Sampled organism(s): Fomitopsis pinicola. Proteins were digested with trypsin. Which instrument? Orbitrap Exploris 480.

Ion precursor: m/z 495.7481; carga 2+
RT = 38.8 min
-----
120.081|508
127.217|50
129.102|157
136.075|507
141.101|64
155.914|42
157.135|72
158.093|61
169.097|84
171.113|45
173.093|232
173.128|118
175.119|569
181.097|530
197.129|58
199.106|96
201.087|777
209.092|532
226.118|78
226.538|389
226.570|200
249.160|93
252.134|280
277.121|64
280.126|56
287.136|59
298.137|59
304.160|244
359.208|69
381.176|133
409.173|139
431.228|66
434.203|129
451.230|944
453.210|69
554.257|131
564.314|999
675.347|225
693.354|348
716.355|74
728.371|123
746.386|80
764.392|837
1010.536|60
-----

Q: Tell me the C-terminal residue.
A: Arginine (R)

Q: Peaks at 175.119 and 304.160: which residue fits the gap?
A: The step is 129.041; glutamate (E) has residue mass 129.043 and matches it.

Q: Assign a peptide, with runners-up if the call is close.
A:
- EPAEIFER, near certain

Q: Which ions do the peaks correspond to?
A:
175.119 y1 +R
304.160 y2 +E
451.230 y3 +F
564.314 y4 +I
693.354 y5 +E
764.392 y6 +A
431.228 y7++ +P
298.137 b3 +EPA
158.093 y1-NH3
287.136 y2-NH3
434.203 y3-NH3
675.347 y5-H2O
746.386 y6-H2O
209.092 b2-H2O
280.126 b3-H2O
409.173 b4-H2O
199.106 a2
141.101 int(PA-CO)
169.097 int(PA)
173.093 int(AE-CO)
201.087 int(AE)
120.081 imm F

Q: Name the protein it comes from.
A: Acetohydroxy-acid reductoisomerase (DAEQUDRAFT_722461, A0A165T2U1, Daedalea quercina), residues 237 to 244 (other genes whose proteins hold it: 1).